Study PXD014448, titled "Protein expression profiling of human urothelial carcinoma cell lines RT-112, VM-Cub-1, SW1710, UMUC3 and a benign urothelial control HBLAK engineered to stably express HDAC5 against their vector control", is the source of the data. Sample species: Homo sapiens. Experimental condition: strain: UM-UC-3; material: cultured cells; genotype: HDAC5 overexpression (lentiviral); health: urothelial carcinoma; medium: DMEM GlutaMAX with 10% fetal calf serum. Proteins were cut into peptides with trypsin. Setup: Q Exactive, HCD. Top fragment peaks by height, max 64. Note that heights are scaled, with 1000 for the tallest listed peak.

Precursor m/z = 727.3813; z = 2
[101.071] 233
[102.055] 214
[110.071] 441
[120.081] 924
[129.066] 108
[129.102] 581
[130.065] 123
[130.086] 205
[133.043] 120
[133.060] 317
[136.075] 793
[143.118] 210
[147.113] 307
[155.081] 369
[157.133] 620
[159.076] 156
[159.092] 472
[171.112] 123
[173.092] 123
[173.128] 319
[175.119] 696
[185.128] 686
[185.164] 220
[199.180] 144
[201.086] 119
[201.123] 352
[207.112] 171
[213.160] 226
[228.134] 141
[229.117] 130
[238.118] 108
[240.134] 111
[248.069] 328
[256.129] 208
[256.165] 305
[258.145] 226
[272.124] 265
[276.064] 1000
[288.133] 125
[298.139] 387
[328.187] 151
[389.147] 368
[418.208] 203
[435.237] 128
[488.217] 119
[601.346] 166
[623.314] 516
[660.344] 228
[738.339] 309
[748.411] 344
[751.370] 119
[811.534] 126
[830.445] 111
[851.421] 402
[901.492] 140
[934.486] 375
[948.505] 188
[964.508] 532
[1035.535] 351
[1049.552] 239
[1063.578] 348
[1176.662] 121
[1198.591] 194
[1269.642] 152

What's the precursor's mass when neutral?
Taking the proton mass 1.00728 off the m/z and then multiplying by 2 gives 1452.748 Da.

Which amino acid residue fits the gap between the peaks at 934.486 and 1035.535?
The two peaks differ by 101.049; this matches threonine (T), residue mass 101.048.

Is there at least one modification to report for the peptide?
None.

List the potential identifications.
1) AIAYTWFNLQAR (0.99)

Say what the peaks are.
120.08 [immonium F], 136.08 [immonium Y], 175.12 [y1], 185.13 [b2], 157.13 [a2], 159.09 [immonium W], 934.49 [y7], 1035.54 [y8], 748.41 [y6], 256.17 [b3], 101.07 [immonium Q], 1198.59 [y9], 601.35 [y5], 1269.64 [y10]

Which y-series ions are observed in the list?
y1, y5, y6, y7, y8, y9 and y10.